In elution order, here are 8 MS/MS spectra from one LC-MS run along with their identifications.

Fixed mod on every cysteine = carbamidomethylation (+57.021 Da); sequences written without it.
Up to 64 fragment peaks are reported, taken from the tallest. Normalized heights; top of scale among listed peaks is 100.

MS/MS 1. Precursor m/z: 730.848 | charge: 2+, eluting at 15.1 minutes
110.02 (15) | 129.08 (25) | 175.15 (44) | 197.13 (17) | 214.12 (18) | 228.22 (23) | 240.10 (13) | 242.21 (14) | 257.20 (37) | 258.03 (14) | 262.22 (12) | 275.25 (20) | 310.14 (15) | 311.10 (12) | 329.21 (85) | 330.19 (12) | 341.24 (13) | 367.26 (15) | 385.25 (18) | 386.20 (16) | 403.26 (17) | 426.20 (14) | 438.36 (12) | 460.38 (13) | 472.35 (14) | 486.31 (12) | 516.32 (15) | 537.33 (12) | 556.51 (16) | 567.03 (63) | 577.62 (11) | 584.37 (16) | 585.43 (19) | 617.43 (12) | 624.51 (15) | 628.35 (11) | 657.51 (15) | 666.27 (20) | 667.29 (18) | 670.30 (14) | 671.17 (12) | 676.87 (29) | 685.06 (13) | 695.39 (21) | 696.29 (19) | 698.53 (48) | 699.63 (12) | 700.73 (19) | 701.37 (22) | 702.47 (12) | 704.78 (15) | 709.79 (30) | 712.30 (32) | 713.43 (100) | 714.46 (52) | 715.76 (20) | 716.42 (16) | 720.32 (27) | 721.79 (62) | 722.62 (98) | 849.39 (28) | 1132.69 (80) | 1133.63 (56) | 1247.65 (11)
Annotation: H immonium = 110.02 | y1 = 175.15 | b2-17 = 197.13 | b2 = 214.12 | y2 = 262.22 | b3 = 329.21 | b4 = 426.20 | y4 = 486.31 | y10(2+) = 567.03 | a6 = 584.37 | y11(2+) = 624.51 | y6 = 720.32 | prec-18(2+) = 721.79 | y7 = 849.39 | y10 = 1132.69 | y10 13C = 1133.63 | y11 = 1247.65
Likeliest peptide: GRDPSVESFHSSR - 99%
Explained intensity: 36%
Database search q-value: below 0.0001

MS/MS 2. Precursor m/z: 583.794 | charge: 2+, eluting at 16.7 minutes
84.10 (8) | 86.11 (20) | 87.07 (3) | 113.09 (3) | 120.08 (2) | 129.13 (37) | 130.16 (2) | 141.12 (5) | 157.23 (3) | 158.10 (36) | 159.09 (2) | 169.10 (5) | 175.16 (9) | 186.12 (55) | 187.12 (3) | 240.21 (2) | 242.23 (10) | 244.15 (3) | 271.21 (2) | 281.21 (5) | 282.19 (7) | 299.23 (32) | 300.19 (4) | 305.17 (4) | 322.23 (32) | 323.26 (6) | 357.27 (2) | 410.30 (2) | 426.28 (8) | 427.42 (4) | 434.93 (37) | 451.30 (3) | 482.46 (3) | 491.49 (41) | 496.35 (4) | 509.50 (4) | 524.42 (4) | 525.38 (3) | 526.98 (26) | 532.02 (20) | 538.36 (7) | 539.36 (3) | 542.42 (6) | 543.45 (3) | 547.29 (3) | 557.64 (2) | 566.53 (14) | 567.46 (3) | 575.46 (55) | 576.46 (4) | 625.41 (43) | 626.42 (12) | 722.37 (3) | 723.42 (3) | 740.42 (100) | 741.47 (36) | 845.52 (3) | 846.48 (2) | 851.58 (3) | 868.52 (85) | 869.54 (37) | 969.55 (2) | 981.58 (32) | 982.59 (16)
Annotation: L/I immonium = 86.11 | F immonium = 120.08 | y1-18 = 157.23 | a2 = 158.10 | b2-17 = 169.10 | y1 = 175.16 | b2 = 186.12 | a3 = 271.21 | b3-18 = 281.21 | b3-17 = 282.19 | b3 = 299.23 | y2 = 322.23 | b4-17 = 410.30 | y7(2+) = 434.93 | y3 = 451.30 | y8(2+) = 491.49 | b5-18 = 524.42 | y9(2+) = 526.98 | y4 = 538.36 | y4 13C = 539.36 | b5 = 542.42 | b5 13C = 543.45 | y5 = 625.41 | y5 13C = 626.42 | y6-18 = 722.37 | y6-17 = 723.42 | y6 = 740.42 | y6 13C = 741.47 | b8 = 845.52 | y7 = 868.52 | y7 13C = 869.54 | y8 = 981.58 | y8 13C = 982.59
Likeliest peptide: NALKDSSEFR - 99%
Explained intensity: 76%
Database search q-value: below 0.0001

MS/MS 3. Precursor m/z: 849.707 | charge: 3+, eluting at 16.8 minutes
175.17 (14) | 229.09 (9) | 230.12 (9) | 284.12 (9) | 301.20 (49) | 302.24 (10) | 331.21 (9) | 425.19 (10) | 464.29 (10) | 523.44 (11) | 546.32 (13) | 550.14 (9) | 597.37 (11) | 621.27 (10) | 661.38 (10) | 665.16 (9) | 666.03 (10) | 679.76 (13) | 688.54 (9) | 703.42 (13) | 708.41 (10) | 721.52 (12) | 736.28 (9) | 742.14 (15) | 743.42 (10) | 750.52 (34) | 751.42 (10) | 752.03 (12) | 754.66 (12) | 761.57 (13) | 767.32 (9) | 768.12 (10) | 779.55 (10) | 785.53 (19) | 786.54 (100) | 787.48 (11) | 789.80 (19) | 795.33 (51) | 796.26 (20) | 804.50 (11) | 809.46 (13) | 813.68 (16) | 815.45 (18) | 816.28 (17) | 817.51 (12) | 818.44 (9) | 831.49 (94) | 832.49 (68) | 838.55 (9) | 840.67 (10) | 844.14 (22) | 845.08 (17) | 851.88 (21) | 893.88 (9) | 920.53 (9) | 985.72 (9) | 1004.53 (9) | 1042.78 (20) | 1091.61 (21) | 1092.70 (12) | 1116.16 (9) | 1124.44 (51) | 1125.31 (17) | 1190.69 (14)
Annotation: y1 = 175.17 | b2 = 301.20 | b3 = 464.29 | y9(2+) = 546.32 | y6 = 761.57 | y14(2+) = 795.33 | prec-18(3+) = 844.14 | b16(2+) = 893.88 | y8 = 1004.53 | y19(2+) = 1042.78 | y9 = 1091.61 | y9 13C = 1092.70 | y20(2+) = 1124.44 | y10 = 1190.69
Likeliest peptide: YHYDSGHVSSSHVSNESHSFQR - 99%
Explained intensity: 27%
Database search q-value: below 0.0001

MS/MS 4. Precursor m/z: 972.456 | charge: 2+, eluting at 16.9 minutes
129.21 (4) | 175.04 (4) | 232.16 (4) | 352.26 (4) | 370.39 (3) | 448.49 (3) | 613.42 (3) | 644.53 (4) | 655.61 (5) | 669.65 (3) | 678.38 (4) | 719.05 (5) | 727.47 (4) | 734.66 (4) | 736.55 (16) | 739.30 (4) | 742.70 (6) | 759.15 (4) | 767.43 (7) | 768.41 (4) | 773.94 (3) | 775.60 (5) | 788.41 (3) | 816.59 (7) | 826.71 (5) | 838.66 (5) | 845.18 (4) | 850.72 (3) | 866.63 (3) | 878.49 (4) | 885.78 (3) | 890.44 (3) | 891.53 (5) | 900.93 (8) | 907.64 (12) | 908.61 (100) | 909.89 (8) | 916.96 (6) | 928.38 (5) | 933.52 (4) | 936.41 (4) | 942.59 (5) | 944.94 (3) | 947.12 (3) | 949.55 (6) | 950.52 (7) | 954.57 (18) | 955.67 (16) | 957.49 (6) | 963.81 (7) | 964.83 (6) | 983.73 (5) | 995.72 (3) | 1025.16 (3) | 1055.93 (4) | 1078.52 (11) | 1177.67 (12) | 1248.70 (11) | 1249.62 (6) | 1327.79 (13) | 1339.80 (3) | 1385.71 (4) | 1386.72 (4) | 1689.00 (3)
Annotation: y2 = 232.16 | b8 = 767.43 | b8 13C = 768.41 | b9 = 866.63 | y8 = 878.49 | y18(2+) = 908.61 | y9 = 949.55 | b10 = 995.72 | y10 = 1078.52 | y11 = 1177.67 | y12 = 1248.70 | y13 = 1385.71 | y13 13C = 1386.72
Likeliest peptide: KQSGASHAVEAAEETSEGR - 99%
Explained intensity: 37%
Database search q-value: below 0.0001

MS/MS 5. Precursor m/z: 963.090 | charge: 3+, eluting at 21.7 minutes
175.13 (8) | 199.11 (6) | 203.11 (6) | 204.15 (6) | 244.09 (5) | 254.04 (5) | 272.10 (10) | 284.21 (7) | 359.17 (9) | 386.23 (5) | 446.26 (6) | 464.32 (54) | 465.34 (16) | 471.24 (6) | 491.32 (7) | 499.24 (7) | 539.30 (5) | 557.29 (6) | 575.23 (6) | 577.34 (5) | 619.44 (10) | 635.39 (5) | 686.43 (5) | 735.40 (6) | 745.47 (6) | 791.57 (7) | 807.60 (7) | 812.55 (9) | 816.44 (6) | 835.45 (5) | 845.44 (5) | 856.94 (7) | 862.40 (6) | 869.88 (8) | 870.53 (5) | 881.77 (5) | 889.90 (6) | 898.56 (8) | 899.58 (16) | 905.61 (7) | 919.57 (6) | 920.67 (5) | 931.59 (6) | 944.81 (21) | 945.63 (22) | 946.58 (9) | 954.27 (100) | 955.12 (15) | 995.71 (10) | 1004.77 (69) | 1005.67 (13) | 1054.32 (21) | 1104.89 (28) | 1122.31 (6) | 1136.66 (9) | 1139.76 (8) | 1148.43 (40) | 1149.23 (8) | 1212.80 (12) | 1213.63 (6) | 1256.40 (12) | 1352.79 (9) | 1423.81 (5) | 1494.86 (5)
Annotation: a2 = 175.13 | b2 = 203.11 | b3-18 = 272.10 | b4-18 = 359.17 | b5-18 = 446.26 | b5 = 464.32 | b5 13C = 465.34 | y4 = 491.32 | y14(3+) = 499.24 | y5 = 619.44 | y7 = 791.57 | y15(2+) = 812.55 | b9-18 = 862.40 | y16(2+) = 869.88 | y17(2+) = 905.61 | y18(2+) = 954.27 | y19-18(2+) = 995.71 | y19(2+) = 1004.77 | y20(2+) = 1054.32 | y21(2+) = 1104.89 | y10 = 1136.66 | y22(2+) = 1148.43 | y23(2+) = 1212.80 | y24(2+) = 1256.40 | y12 = 1352.79 | y13 = 1423.81 | y14 = 1494.86
Likeliest peptide: DSSSSESTVTPADEAASESEEGDKTSRK - 99%
Explained intensity: 64%
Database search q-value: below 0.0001

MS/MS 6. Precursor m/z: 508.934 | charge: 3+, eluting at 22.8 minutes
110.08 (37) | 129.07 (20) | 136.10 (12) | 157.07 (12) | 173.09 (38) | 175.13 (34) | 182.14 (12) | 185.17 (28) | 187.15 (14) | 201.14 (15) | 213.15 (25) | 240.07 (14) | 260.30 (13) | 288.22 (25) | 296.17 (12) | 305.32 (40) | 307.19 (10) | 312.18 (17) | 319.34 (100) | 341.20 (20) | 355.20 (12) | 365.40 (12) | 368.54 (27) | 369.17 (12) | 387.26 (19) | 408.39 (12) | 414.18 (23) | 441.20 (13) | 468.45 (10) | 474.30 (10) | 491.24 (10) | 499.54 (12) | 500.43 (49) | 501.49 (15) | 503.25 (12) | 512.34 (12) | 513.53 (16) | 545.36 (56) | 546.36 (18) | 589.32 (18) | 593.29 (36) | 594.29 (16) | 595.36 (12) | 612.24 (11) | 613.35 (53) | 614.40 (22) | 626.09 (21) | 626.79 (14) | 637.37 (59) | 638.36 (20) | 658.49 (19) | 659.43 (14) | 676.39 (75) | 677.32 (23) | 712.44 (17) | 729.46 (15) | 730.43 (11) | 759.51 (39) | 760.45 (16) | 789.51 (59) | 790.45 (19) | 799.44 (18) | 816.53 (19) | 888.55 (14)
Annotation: H immonium = 110.08 | y1 = 175.13 | b5(2+) = 319.34 | b3 = 387.26 | b4 = 500.43 | b4 13C = 501.49 | prec-18(3+) = 503.25 | y9(2+) = 513.53 | y5 = 589.32 | b5 = 637.37 | b5 13C = 638.36 | y6 = 676.39 | y6 13C = 677.32 | y7 = 789.51 | y7 13C = 790.45 | y8 = 888.55
Likeliest peptide: DRDIHVLSNSVNR - 99%
Explained intensity: 38%
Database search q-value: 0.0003

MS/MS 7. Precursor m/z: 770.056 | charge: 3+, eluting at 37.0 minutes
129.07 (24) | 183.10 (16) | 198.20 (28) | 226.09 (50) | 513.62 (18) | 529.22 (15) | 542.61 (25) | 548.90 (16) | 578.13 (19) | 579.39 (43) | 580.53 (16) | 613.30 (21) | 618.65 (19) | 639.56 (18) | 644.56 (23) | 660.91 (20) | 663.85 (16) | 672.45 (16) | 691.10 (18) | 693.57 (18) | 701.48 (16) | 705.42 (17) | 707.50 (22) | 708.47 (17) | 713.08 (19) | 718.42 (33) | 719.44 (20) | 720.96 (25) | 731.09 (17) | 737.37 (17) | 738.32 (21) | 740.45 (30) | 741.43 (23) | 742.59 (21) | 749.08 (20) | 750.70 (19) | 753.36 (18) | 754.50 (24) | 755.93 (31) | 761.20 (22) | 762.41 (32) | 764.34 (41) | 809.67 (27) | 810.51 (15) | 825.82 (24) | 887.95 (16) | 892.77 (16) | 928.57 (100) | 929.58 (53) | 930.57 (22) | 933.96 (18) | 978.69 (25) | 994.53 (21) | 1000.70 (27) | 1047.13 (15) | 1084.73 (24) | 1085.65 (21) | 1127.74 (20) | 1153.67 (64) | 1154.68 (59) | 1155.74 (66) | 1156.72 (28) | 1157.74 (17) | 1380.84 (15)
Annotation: y11(2+) or y5-18 = 613.30 | b13(2+) = 691.10 | y6 = 718.42 | y6 13C = 719.44 | b7 = 740.45 | prec-18(3+) = 764.34 | y8 = 928.57 | y8 13C = 929.58 | b10 = 1084.73 | b10 13C = 1085.65 | y10 = 1153.67 | b11 = 1155.74 | b11 13C = 1156.72 | b13 = 1380.84
Likeliest peptide: SRLPSAQSQEAPQPISEETPR - 90%
Explained intensity: 33%
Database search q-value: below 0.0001

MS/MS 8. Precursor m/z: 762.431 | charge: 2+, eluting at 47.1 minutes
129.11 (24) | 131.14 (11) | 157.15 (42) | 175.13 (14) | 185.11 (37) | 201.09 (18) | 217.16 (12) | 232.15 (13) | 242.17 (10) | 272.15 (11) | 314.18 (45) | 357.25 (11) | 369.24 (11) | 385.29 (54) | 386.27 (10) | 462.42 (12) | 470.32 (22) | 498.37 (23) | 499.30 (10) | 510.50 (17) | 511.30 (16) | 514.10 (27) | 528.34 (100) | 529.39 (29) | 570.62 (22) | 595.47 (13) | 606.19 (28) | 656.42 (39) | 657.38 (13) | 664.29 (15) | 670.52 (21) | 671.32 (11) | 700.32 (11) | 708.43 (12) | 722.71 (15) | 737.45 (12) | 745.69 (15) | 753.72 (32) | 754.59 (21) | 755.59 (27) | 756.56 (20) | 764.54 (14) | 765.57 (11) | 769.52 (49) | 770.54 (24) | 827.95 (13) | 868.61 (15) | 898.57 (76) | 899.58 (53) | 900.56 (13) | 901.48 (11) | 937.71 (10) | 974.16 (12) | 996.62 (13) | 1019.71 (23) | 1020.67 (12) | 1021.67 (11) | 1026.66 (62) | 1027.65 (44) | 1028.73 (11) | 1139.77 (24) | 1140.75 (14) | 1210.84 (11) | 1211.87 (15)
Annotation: a2 or y1-18 = 157.15 | y1 = 175.13 | b2 = 185.11 | y2 = 232.15 | b3 = 314.18 | a4 = 357.25 | b4 = 385.29 | b4 13C = 386.27 | a5 = 470.32 | b5 = 498.37 | y9(2+) = 514.10 | y5 = 528.34 | y5 13C = 529.39 | y10(2+) = 570.62 | y11(2+) = 606.19 | y6 = 656.42 | y6 13C = 657.38 | y12(2+) = 670.52 | b7-18 = 737.45 | prec-18(2+) = 753.72 | b7 = 755.59 | y7 = 769.52 | y7 13C = 770.54 | b8 = 868.61 | y8 = 898.57 | y8 13C = 899.58 | b9 = 996.62 | y9 = 1026.66 | y9 13C = 1027.65 | y10 = 1139.77 | y10 13C = 1140.75 | y11 = 1210.84
Likeliest peptide: ALEALKELQPAQGR - 99%
Explained intensity: 70%
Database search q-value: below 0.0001

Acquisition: The specimen is from Toxoplasma gondii. The proteins underwent trypsin digestion. For these measurements the instrument was Orbitrap Eclipse. Expect fragment mass errors of up to 0.5 m/z.